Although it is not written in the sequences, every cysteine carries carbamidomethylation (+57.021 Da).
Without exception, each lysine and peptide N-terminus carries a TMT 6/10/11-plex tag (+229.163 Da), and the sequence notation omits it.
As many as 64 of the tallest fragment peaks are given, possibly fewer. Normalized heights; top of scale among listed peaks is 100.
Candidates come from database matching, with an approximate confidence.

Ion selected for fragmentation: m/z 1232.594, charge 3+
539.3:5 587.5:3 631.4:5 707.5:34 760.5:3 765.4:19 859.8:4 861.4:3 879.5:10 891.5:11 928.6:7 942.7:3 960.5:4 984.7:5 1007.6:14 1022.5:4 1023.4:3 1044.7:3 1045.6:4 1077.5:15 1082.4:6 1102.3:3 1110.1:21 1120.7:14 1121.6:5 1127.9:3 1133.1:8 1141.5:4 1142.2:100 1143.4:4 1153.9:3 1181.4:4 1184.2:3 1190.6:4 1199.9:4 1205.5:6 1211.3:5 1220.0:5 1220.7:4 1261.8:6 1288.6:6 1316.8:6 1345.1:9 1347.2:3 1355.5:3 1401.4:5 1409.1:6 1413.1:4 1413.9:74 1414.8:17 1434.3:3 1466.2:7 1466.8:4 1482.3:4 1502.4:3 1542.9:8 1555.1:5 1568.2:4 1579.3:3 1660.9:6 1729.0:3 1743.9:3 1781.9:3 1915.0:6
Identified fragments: 539.3: y2, 587.5: b1, 631.4: b6^2+, 707.5: y10^2+, 760.5: b8^2+, 765.4: y4, 861.4: y5-H2O, 879.5: y5, 891.5: b10^2+, 928.6: b4, 984.7: b12^2+, 1007.6: y6, 1077.5: b13^2+, 1120.7: y7, 1121.6: y7 isotope, 1133.1: b14-H2O^2+, 1142.2: b14^2+, 1190.6: b15^2+, 1261.8: b6, 1288.6: b17^2+, 1316.8: y9, 1345.1: b18^2+, 1409.1: b19^2+, 1413.9: y10, 1414.8: y10 isotope, 1466.2: b20^2+, 1542.9: y11, 1555.1: y23^2+, 1579.3: b22^2+, 1660.9: b23^2+, 1729.0: y12, 1781.9: b10, 1915.0: y14
Ranked matches:
* KPEDW[Dioxidation]DEEM[Oxidation]DGEWEPPVIQNPEYK	85%
Modifications: dioxidation on W5 and oxidation on M9; Formula: C156[13C]12H246N33[15N]3O55S; Backbone bonds with an ion: 15 of 23; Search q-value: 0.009; Protein: Calreticulin (CALR, P27797); Protein positions: 249-272; Taxon: Homo sapiens; Observed mass: 3694.760 Da; Stretches of unproven order: P2-D4, W5-D6, M9-D10, G11-E12, P16-V17, P21-E22

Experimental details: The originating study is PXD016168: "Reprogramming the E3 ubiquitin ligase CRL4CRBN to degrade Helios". Species of origin: Homo sapiens. Conditions of this sample: run type: fraction series; strain: Jurkat; material: cells; health: T-cell acute lymphoblastic leukemia cell line; time: 4 hours; tmt channels: vehicle (DMSO) x3, ALV1 1 µM, ALV2 1 µM; fraction: 13. Peptides were generated by digestion with trypsin. How were the spectra acquired? On Orbitrap Fusion Lumos, using CID. Fragment tolerance: 0.5 m/z.